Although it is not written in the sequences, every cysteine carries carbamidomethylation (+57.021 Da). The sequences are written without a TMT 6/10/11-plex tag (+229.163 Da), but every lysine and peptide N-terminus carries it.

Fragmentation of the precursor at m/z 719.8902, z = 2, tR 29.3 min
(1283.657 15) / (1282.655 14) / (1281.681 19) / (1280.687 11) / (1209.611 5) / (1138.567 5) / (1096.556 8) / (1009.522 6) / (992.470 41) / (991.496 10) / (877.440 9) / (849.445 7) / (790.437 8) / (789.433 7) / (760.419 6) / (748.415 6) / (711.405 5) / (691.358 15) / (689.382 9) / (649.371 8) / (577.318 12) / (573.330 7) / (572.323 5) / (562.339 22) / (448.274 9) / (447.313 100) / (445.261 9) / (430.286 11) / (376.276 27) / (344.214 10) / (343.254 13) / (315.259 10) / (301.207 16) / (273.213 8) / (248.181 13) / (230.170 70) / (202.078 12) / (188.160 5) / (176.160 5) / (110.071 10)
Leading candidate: AFENWN(+0.98)AK [99%]
PTMs: deamidation on N6
Elemental formula: C61[13C]8H101N13[15N]2O18
Monoisotopic mass: 1437.7658 Da
Intensity explained: 63%
Bond coverage: 7 of 7
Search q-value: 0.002
Observed mass: 1437.766 Da
Peak identities:
376.28 → y1
447.31 → y2
562.34 → y3
748.42 → y4
991.50 → y6
1138.57 → y7
301.21 → b1
448.27 → b2
577.32 → b3
691.36 → b4
877.44 → b5
992.47 → b6
430.29 → y2-NH3
273.21 → a1
849.45 → a5
230.17 → tag ion

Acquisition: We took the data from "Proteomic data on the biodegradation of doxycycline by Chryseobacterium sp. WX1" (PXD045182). The sample derives from Chryseobacterium sp. P567. A doxycycline-degrading bacterium, Chryseobacterium sp. WX1, was studied to understand the molecular basis of doxycycline degradation. Cells were grown in triplicate in degradation medium with or without doxycycline (50 mg/L) for 24 h, and proteomes were compared by TMT-labelled quantitative proteomics, with the pooled TMT sample fractionated into 14 runs. Sample conditions: strain: WX1; material: cells; time: 24 h; medium: doxycycline degradation medium. The digest was prepared with trypsin. Instrument: Orbitrap Exploris 480 (fragmentation by HCD).